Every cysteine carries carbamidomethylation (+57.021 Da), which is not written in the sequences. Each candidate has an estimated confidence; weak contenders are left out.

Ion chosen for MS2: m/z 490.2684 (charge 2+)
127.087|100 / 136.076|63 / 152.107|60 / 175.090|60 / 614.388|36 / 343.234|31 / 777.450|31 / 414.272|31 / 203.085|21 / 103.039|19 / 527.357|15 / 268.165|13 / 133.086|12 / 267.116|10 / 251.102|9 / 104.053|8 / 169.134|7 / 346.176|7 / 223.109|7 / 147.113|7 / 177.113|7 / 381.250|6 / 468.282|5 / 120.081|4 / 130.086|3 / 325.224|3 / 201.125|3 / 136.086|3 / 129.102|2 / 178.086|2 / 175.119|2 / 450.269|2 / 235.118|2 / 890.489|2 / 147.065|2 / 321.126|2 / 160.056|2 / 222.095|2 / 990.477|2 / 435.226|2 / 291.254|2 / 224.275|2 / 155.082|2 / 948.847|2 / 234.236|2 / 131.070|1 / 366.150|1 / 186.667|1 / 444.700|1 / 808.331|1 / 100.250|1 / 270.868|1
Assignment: AMYSIAK(+68.03)K
Est. probability: 0.99
PTMs: crotonylation on K7
Intensity explained: 58%
Cleavages seen: 6 of 7
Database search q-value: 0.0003
Order not fixed by the main ion series: A1-M2
Fragment ions:
- 104.05: immonium M
- 129.10: y1-H2O
- 130.09: y1-NH3
- 136.08: immonium Y
- 147.11: y1
- 175.09: a2
- 201.13: int SI
- 203.09: b2
- 223.11: int YS-CO
- 251.10: int YS
- 268.17: int AK(+68.03)
- 325.22: y2-H2O
- 343.23: y2
- 366.15: b3
- 381.25: int IAK(+68.03)
- 414.27: y3
- 435.23: int YSIA
- 468.28: int SIAK(+68.03)
- 527.36: y4
- 614.39: y5
- 777.45: y6
- 890.49: y7-H2O

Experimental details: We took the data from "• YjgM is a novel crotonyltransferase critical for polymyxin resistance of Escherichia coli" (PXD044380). This one is from Escherichia coli. The study asks whether lysine crotonylation occurs in Escherichia coli and how the crotonyltransferase YjgM affects polymyxin resistance through crotonylation of PmrA. Crotonylated peptides were enriched from whole-cell protein digests and analysed by LC-MS/MS. Only one wild-type run is deposited here. Recorded for this sample: material: whole-cell protein; genotype: wild type; extract: crotonyl-lysine peptide enrichment. The digest was prepared with trypsin. Measured on Q Exactive (HCD).